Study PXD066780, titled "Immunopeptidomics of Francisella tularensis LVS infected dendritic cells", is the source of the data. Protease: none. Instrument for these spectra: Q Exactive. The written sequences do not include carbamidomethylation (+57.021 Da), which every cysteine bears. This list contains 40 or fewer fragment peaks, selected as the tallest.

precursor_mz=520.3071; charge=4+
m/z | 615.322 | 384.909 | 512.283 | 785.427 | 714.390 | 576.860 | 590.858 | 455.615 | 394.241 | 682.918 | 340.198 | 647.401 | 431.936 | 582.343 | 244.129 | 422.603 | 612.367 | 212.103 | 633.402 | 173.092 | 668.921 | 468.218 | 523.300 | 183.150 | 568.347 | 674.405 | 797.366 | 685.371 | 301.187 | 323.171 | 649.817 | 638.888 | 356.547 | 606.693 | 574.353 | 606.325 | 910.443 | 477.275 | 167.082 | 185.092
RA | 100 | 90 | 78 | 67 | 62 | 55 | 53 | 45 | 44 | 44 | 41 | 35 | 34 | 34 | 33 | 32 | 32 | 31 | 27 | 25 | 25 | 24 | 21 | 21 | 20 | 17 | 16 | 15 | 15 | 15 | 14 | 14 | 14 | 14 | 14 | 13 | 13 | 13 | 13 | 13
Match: VARYRPRAPIIAVTRNPQ
Assignment confidence: 90%
Could also be: none
PTMs: none
Molecular formula: C92H156N32O23
Mass error: -1.4 ppm
From protein: Pyruvate kinase PKM (Pkm, P52480)
Location: 441-458
Measured neutral mass: 2077.199 Da
Order not shown by the fragments: V1-P9, T14-R15, P17-Q18
Assigned peaks: 615.322 -> y5 | 785.427 -> y7 | 714.390 -> y6 | 590.858 -> b10 2+ | 455.615 -> b12 3+ | 394.241 -> b10 3+ | 682.918 -> b12 2+ | 647.401 -> b11 2+ | 431.936 -> b11 3+ | 582.343 -> b10-NH3 2+ | 244.129 -> y2 | 612.367 -> b16 3+ | 212.103 -> internal NP | 674.405 -> b12-NH3 2+ | 638.888 -> b11-NH3 2+ | 356.547 -> b9 3+ | 574.353 -> b15 3+ | 477.275 -> b8-NH3 2+